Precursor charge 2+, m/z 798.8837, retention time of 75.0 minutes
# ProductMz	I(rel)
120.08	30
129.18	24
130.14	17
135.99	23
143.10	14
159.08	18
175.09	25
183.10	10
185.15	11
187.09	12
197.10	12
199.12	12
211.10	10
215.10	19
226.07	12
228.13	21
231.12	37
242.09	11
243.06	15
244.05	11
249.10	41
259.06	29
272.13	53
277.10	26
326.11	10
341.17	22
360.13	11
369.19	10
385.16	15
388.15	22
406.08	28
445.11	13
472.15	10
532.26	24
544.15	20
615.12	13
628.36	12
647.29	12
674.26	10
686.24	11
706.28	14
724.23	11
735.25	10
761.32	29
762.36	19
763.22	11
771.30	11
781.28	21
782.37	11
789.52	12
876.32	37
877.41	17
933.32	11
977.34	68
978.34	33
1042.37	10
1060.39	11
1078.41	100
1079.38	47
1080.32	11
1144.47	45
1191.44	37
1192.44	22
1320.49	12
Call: EFELTTDNDFIPR
Confidence: very strong
Modifications: none | Chemical formula: C71H105N17O25 | Theoretical neutral mass: 1595.7468 Da | Precursor error: +3.8 ppm | Explained intensity: 54% | Precursor neutral mass: 1595.753 Da | Order taken from the database: E1-F2
Interpreted peaks:
120.08 → F immonium
175.09 → y1
249.10 → a2
259.06 → b2-H2O
272.13 → y2
277.10 → b2
385.16 → y3
388.15 → b3-H2O
406.08 → b3
532.26 → y4
647.29 → y5
761.32 → y6
876.32 → y7
877.41 → y7 13C
933.32 → b8-NH3
977.34 → y8
978.34 → y8 13C
1060.39 → y9-H2O
1078.41 → y9
1079.38 → y9 13C
1191.44 → y10
1192.44 → y10 13C
1320.49 → y11

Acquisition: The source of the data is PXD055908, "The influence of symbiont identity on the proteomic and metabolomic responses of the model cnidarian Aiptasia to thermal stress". The sample was obtained from Exaiptasia diaphana. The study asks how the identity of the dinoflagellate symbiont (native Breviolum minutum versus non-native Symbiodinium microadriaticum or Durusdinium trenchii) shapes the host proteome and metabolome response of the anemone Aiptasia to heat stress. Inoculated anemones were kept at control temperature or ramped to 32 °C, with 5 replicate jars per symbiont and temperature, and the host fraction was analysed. Sample details: material: host tissue fraction (symbionts removed). Enzymatic digestion was performed using trypsin. For these measurements the instrument was Orbitrap Fusion Lumos and fragmentation was done by HCD. Low-resolution MS/MS; allow 0.5 m/z on fragment masses.